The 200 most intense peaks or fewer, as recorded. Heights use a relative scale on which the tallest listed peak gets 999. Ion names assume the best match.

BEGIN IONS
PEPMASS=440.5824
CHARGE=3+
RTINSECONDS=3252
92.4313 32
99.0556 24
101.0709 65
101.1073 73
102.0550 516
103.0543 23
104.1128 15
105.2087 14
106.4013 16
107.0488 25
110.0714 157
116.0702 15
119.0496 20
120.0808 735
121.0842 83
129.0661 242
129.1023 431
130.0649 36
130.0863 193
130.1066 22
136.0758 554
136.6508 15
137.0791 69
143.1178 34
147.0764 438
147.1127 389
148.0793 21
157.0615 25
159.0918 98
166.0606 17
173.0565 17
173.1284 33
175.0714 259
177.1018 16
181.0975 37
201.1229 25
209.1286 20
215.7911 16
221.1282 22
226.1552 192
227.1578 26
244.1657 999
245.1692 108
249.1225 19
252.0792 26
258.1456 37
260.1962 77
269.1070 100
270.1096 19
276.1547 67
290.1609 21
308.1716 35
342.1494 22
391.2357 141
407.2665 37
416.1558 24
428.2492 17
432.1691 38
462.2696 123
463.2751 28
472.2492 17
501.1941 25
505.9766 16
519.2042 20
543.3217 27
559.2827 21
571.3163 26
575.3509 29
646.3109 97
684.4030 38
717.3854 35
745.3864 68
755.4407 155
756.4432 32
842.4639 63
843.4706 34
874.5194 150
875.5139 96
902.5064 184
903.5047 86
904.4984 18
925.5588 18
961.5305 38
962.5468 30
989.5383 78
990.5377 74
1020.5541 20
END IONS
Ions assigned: 147.1127 y1, 244.1657 y2, 391.2357 y3, 462.2696 y4, 575.3509 y5, 175.0714 b2, 646.3109 b6, 745.3864 b7, 129.1023 y1-H2O, 130.0863 y1-NH3, 226.1552 y2-H2O, 157.0615 b2-H2O, 147.0764 a2, 717.3854 a7, 173.1284 internal-SI-CO, 201.1229 internal-SI, 472.2492 internal-SIRD, 101.1073 imm. K, 120.0808 imm. F, 121.0842 imm. F isotope, 130.1066 y1-H2O isotope, 148.0793 a2 isotope, 227.1578 y2-H2O isotope, 245.1692 y2 isotope, 463.2751 y4 isotope
Interpretation: SSSIRDVIAFPK (99%)
PTMs: none
Molecular formula: C59H98N16O18
Theoretical neutral mass: 1318.7245 Da
Precursor error: +0.7 ppm
Bond coverage: 7 of 11
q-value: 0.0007
Protein's organism: Helicobacter pylori
Observed mass: 1318.725 Da
Residues the ladder does not order: S3-D6

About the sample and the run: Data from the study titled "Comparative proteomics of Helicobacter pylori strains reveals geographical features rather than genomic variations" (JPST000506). Recorded for this sample: organism: Helicobacter pylori. The protein sample was treated with trypsin for digestion.